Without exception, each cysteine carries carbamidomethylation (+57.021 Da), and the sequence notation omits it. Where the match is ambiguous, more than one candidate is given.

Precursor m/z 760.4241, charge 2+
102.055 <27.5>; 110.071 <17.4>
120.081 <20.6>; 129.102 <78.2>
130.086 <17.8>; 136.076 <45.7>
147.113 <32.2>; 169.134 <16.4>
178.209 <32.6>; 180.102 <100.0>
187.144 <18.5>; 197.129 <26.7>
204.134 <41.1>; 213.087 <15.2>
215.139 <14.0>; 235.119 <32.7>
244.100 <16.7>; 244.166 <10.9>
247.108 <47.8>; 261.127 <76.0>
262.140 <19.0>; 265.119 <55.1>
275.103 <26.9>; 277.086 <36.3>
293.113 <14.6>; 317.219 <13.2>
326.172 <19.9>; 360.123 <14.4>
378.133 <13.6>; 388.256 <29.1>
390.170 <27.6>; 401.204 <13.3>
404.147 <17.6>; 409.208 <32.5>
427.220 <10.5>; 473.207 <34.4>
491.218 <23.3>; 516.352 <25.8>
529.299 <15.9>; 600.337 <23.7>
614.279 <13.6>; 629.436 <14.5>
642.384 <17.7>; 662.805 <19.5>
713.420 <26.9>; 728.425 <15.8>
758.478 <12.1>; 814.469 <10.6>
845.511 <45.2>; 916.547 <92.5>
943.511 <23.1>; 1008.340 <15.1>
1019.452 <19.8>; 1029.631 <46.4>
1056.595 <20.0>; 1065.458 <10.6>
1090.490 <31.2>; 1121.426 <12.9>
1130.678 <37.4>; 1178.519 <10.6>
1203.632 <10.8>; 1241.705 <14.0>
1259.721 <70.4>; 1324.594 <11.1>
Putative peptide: IM(ox)ETIASELKAIGK [very high, 99%]
Mods: oxidation on M2; Chemical formula: C66H118N16O22S; Calculated mass: 1518.8327 Da; Cleavages seen: 12 of 13; Residues whose order the peaks leave open: I1-M2
Matched peaks:
916.547	y9
129.102	y1-H2O
261.127	b2
1259.721	y12
1029.631	y10
845.511	y8
204.134	y2
1130.678	y11
473.207	b4-H2O
147.113	y1
388.256	y4
390.170	b3
102.055	Imm-E
197.129	b2-CH4SO
516.352	y5
491.218	b4
326.172	b3-CH4SO
130.086	y1-NH3
728.425	precursor-CH4SO²⁺
629.436	y6
360.123	int M(ox)ET-H2O
1241.705	y12-H2O
378.133	int M(ox)ET
401.204	int IASE
317.219	y3
758.478	y7
1203.632	b11
427.220	b4-CH4SO

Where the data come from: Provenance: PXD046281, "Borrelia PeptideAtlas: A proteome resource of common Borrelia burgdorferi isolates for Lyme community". organism=Borreliella burgdorferi. The sample: run type: fraction series; strain: B31-5A4; extract: total proteome, high pH reversed-phase fractionation; fraction: fraction 10.